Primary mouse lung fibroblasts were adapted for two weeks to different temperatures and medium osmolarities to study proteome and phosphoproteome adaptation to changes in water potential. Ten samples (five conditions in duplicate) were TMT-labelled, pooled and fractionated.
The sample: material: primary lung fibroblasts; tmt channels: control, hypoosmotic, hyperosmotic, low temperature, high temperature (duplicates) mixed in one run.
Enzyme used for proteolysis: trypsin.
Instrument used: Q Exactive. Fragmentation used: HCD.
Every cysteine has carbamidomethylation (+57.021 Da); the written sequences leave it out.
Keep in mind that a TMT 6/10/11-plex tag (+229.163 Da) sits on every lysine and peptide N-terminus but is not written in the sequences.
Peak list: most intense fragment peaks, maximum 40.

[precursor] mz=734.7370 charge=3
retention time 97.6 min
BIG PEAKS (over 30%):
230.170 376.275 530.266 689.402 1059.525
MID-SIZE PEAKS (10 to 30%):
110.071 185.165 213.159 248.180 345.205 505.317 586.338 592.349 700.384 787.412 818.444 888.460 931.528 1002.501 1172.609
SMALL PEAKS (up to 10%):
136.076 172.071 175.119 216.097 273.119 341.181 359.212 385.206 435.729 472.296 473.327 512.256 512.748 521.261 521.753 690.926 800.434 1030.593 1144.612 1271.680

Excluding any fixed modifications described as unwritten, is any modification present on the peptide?
The answer is no.

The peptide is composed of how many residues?
It contains 16 residues.

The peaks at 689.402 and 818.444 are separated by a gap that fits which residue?
The step is 129.042; glutamate (E) has residue mass 129.043 and matches it.

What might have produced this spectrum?
ELNNSTNGIVIEPSEK [0.99]

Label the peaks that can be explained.
376.28 is y1+ | 505.32 is y2+ | 592.35 is y3+ | 689.40 is y4+ | 345.21 is y4++ | 818.44 is y5+ | 931.53 is y6+ | 1030.59 is y7+ | 359.21 is b1+ | 472.30 is b2+ | 586.34 is b3+ | 700.38 is b4+ | 787.41 is b5+ | 888.46 is b6+ | 1002.50 is b7+ | 1059.53 is b8+ | 1172.61 is b9+ | 1271.68 is b10+ | 800.43 is y5-H2O+ | 1144.61 is a9+ | 172.07 is internal-NG | 185.17 is internal-IV-CO | 213.16 is internal-IV | 216.10 is internal-TN | 273.12 is internal-TNG | 230.17 is intact tag